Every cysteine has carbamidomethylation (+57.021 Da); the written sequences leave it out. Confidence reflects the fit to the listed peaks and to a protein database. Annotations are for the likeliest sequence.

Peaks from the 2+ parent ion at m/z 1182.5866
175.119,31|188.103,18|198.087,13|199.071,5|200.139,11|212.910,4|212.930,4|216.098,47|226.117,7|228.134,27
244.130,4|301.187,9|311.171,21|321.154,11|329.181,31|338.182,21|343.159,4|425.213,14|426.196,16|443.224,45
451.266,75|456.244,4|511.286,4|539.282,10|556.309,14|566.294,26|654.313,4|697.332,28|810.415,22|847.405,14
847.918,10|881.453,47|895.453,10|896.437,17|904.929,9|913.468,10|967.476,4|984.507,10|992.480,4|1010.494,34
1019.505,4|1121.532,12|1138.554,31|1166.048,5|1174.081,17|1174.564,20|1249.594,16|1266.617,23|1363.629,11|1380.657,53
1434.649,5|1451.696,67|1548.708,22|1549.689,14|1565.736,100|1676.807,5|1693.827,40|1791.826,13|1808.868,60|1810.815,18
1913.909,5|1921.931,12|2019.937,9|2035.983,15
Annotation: [(175.119, "y1 +R"), (338.182, "y2 +Y"), (451.266, "y3 +I"), (566.294, "y4 +D"), (697.332, "y5 +M"), (810.415, "y6 +L"), (881.453, "y7 +A"), (1010.494, "y8 +E"), (1138.554, "y9 +Q"), (1266.617, "y10 +Q"), (1380.657, "y11 +N"), (1451.696, "y12 +A"), (1565.736, "y13 +N"), (1693.827, "y14 +K"), (1808.868, "y15 +D"), (904.929, "y15^2+"), (1921.931, "y16 +I"), (2035.983, "y17 +N"), (216.098, "b2 +NT"), (329.181, "b3 +L"), (443.224, "b4 +N"), (556.309, "b5 +I"), (913.468, "b8 +DKN"), (984.507, "b9 +A"), (1913.909, "b17"), (321.154, "y2-17"), (992.480, "y8-18"), (1121.532, "y9-17"), (1249.594, "y10-17"), (1363.629, "y11-17"), (1548.708, "y13-17"), (1676.807, "y14-17"), (1791.826, "y15-17"), (198.087, "b2-18"), (199.071, "b2-17"), (311.171, "b3-18"), (425.213, "b4-18"), (426.196, "b4-17"), (539.282, "b5-17"), (654.313, "b6-17"), (895.453, "b8-18"), (896.437, "b8-17"), (967.476, "b9-17"), (188.103, "a2"), (301.187, "a3"), (200.139, "internal LN-28"), (228.134, "internal LN"), (244.130, "internal DK"), (343.159, "internal NID"), (456.244, "internal LNID")]
Proposed sequence: NTLNIDKNANQQEALMDIYR
ID confidence: 0.99
Monoisotopic mass: 2363.1540 Da
Mass error: +2.0 ppm
Matched intensity: 89%
Cleavages seen: 18 of 19
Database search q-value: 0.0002
Neutral mass: 2363.159 Da
Stretches of unproven order: N1-T2

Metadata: The sample is from Hyphomicrobium sp. MC8b. Recorded for this sample: strain: MC8b; material: cells; medium: mineral minimal medium; time: exponential phase; genome: PRJEB40967. Digest: trypsin. Data acquired on Q Exactive HF.